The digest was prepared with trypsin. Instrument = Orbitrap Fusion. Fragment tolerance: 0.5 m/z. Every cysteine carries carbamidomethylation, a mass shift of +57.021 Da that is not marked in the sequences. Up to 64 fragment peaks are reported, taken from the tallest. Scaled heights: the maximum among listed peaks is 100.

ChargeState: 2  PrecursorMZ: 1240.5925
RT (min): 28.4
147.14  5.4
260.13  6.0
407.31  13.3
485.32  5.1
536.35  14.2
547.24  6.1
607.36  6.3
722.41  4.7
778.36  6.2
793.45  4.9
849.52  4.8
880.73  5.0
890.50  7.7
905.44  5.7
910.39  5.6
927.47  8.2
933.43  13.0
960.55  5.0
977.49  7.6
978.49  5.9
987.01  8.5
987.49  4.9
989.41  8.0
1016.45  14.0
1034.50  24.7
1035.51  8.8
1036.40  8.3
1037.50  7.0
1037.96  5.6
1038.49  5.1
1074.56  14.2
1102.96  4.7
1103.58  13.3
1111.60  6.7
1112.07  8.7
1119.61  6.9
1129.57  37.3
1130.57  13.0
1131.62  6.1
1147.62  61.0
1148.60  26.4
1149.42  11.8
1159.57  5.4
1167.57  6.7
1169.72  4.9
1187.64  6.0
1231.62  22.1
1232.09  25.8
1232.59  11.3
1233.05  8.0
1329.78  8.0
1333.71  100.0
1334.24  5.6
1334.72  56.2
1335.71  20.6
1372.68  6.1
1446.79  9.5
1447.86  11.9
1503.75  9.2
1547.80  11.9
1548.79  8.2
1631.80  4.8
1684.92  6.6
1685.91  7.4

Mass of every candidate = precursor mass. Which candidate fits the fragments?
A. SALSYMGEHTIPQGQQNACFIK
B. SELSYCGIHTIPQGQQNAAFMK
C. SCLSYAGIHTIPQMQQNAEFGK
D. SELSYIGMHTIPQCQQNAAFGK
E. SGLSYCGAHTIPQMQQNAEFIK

The answer is E. The counts of b and y ions that match are 6 for A, 4 for B, 4 for C, 6 for D and 22 for E.

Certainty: very strong, 99%
Assignments: 147.14 -> y1; 260.13 -> y2; 407.31 -> y3; 536.35 -> y4; 607.36 -> y5; 849.52 -> y7; 977.49 -> y8; 1333.71 -> y11; 1446.79 -> y12; 1547.80 -> y13; 1684.92 -> y14; 987.01 -> y17^2+; 1112.07 -> y19^2+; 933.43 -> b9; 1034.50 -> b10; 1147.62 -> b11; 1372.68 -> b13; 1503.75 -> b14; 1631.80 -> b15; 1167.57 -> b21^2+; 960.55 -> y8-NH3; 778.36 -> b8-H2O; 1016.45 -> b10-H2O; 1129.57 -> b11-H2O; 905.44 -> a9; 1119.61 -> a11; 1231.62 -> p-H2O^2+; 978.49 -> y8 iso1; 1035.51 -> b10 iso1; 1130.57 -> b11-H2O iso1; 1148.60 -> b11 iso1; 1548.79 -> y13 iso1; 1685.91 -> y14 iso1